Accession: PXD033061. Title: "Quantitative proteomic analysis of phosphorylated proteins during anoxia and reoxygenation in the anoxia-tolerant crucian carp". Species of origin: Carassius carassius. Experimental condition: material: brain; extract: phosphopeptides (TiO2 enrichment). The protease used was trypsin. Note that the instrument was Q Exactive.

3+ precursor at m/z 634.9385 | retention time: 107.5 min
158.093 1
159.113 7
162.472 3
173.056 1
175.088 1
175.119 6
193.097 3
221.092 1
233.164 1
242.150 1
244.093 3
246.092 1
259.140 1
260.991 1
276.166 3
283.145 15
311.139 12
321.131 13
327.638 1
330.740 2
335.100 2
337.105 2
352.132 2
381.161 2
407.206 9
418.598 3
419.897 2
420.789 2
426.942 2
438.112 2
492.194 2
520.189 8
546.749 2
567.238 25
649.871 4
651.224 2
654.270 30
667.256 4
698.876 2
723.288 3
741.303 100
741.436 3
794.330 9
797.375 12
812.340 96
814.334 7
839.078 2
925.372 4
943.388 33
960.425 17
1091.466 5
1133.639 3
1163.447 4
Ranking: {"YFIQGMGYMASSC(+57.02)MTR": "99%"}
Modifications: carbamidomethylation on C13; Calculated mass: 1901.7933 Da; Mass error: +0.2 ppm; Intensity explained: 80%; Bonds covered: 9 of 15; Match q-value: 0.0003; Order taken from the database: Y1-F2, I3-Y8
Assignments:
158.093 1 y1-NH3
159.113 7 ?
162.472 3 ?
173.056 1 ?
175.088 1 ?
175.119 6 y1
193.097 3 GY-CO internal
221.092 1 GY internal
233.164 1 ?
242.150 1 IQ internal
244.093 3 ?
246.092 1 GMG internal
259.140 1 y2-NH3
260.991 1 ?
276.166 3 y2
283.145 15 a2
311.139 12 b2
321.131 13 ?
327.638 1 y5++
330.740 2 ?
335.100 2 SSC(+57.02) internal
337.105 2 ?
352.132 2 MGY internal
381.161 2 ?
407.206 9 y3
418.598 3 ?
419.897 2 ?
420.789 2 ?
426.942 2 ?
438.112 2 ?
492.194 2 ?
520.189 8 ?
546.749 2 ?
567.238 25 y4
649.871 4 ?
651.224 2 ?
654.270 30 y5
667.256 4 y12-H2O++
698.876 2 ?
723.288 3 y6-H2O
741.303 100 y6
741.436 3 ?
794.330 9 y7-H2O
797.375 12 ?
812.340 96 y7
814.334 7 ?
839.078 2 ?
925.372 4 y8-H2O
943.388 33 y8
960.425 17 b8
1091.466 5 b9
1133.639 3 ?
1163.447 4 ?